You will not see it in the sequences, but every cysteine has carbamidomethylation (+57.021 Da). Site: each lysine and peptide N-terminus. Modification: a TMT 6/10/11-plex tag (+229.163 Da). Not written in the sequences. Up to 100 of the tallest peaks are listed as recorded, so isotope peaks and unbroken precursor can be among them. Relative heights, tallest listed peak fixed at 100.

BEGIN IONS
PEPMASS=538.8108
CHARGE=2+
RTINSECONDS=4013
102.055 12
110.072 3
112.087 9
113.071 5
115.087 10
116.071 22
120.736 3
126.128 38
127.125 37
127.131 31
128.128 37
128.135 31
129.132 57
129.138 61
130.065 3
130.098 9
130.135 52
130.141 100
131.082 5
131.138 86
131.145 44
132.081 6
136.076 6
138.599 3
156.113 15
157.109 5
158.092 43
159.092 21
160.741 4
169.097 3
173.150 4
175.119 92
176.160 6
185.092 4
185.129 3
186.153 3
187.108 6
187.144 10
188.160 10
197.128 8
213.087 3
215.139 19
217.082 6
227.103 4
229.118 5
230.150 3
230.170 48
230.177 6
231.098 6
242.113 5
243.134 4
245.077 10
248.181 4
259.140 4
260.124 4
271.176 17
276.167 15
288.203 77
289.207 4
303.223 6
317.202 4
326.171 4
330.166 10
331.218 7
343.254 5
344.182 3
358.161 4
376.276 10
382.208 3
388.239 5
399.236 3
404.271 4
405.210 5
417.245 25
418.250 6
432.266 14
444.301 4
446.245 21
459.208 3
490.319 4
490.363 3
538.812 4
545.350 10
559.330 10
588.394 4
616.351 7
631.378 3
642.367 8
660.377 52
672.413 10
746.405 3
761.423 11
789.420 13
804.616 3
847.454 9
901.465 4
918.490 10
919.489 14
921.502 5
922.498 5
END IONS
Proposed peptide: TTLDELR
Match confidence: strong
Monoisotopic mass: 1075.6076 Da; Error: -0.5 ppm; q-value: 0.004; Taxon: Drosophila melanogaster; Precursor neutral mass: 1075.607 Da
Fragment assignments: {"102.055": "immonium E", "112.087": "immonium R-NH3", "126.128": "reporter", "127.125": "reporter", "127.131": "reporter", "128.128": "reporter", "128.135": "reporter", "129.132": "reporter", "129.138": "reporter", "130.135": "reporter", "130.141": "reporter", "131.138": "reporter", "131.145": "reporter", "157.109": "y1-H2O", "158.092": "y1-NH3", "175.119": "y1", "187.144": "int(TL-CO)", "197.128": "int(TL-H2O)", "215.139": "int(TL)", "217.082": "int(DE-CO)", "229.118": "int(LD)", "230.170": "cleaved tag", "243.134": "int(EL)", "245.077": "int(DE)", "271.176": "y2-NH3", "288.203": "y2", "289.207": "y2 M+1", "303.223": "a1", "330.166": "int(TLD)", "331.218": "b1", "358.161": "int(LDE)", "399.236": "y3-H2O", "404.271": "a2", "417.245": "y3", "418.250": "y3 M+1", "432.266": "b2", "459.208": "int(TLDE)", "538.812": "precursor^2", "545.350": "b3", "642.367": "b4-H2O", "660.377": "b4", "746.405": "y6", "761.423": "a5", "789.420": "b5"}

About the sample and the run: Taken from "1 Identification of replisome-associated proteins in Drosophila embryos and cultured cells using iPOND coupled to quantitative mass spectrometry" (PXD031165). Sampled organism(s): Drosophila melanogaster. The sample: material: whole embryos; time: 3-5 h after egg laying (post-MZT); extract: iPOND streptavidin pull-down of EdU-labelled nascent chromatin; multiplexed conditions: EdU pulse and thymidine chase replicates. Protease for the digest: trypsin. The data were collected using HCD fragmentation.